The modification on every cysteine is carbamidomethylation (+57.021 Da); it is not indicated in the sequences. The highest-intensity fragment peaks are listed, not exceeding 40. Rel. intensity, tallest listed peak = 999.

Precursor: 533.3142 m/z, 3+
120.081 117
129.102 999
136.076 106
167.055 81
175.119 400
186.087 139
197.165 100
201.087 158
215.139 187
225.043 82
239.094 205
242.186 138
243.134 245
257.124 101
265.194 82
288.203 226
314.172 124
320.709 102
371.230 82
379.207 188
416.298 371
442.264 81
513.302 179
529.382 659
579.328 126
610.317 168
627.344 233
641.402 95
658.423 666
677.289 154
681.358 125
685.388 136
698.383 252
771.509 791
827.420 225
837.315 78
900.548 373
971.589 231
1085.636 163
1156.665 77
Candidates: {"KLEAANAELELKIR": 0.99}
PTMs: none
Molecular formula: C70H124N20O22
Calculated mass: 1596.9199 Da
Bond coverage: 12 of 13
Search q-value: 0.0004
From protein: Keratin, type I cytoskeletal 13 isoform X1 (LOC106587764, A0A1S3PW06)
Observed mass: 1596.921 Da
Interpreted peaks:
120.081 117 ?
129.102 999 ?
136.076 106 ?
167.055 81 ?
175.119 400 y1
186.087 139 internal-AN
197.165 100 ?
201.087 158 internal-EA
215.139 187 internal-LE-CO
225.043 82 ?
239.094 205 ?
242.186 138 b2
243.134 245 internal-LE
257.124 101 internal-AAN
265.194 82 y4²⁺
288.203 226 y2
314.172 124 b6²⁺
320.709 102 y5-H2O²⁺
371.230 82 b3
379.207 188 ?
416.298 371 y3
442.264 81 b4
513.302 179 b5
529.382 659 y4
579.328 126 ?
610.317 168 b6-NH3
627.344 233 b6
641.402 95 y5-NH3
658.423 666 y5
677.289 154 ?
681.358 125 b7-NH3
685.388 136 ?
698.383 252 b7
771.509 791 y6
827.420 225 b8
837.315 78 ?
900.548 373 y7
971.589 231 y8
1085.636 163 y9
1156.665 77 y10

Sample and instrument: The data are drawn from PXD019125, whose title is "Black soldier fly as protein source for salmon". The sample derives from Salmo salar. Sample conditions: material: skin mucus; time: 7 weeks of feeding. Peptides were generated by digestion with trypsin. Instrument: Q Exactive (fragmentation by HCD).